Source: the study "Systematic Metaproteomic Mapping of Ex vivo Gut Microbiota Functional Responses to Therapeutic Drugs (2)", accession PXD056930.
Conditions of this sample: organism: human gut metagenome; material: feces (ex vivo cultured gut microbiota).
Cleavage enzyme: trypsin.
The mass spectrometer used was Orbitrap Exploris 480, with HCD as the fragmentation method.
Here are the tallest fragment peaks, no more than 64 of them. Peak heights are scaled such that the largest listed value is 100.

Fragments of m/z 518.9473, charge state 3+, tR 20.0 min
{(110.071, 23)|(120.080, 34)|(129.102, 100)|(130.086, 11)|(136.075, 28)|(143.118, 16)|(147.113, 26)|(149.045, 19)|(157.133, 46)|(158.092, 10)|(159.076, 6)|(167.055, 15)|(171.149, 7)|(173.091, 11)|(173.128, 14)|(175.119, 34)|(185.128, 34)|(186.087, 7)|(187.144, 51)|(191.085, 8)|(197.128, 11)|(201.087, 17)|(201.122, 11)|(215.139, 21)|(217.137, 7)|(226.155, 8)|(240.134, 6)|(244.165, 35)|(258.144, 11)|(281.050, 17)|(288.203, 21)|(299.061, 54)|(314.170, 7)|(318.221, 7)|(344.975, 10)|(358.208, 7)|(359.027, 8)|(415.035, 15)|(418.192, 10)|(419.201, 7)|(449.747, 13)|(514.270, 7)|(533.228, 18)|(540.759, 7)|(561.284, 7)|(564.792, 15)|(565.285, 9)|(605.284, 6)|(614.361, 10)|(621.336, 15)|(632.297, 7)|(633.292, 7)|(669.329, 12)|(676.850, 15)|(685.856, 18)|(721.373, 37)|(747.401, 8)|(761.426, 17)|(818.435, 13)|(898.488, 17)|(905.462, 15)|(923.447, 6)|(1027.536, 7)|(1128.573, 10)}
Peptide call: IAELTEHFKQNPK, 99%
Modified residues: none
Calculated mass: 1553.8202 Da
Matched intensity: 47%
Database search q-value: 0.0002
Observed mass: 1553.820 Da
Fragment ions: H immonium 110.071, F immonium 120.080, y1-H2O 129.102, y1-NH3 130.086, y1 147.113, a2 157.133, b2 185.128, y2-H2O 226.155, y2 244.165, b3 314.170, y3 358.208, y7 2+ 449.747, y8 2+ 514.270, y9 2+ 564.792, y5 614.361, y10 2+ 621.336, y11-H2O 2+ 676.850, y11 2+ 685.856, y12 2+ 721.373, y6 761.426, y7 898.488, y8 1027.536, y9 1128.573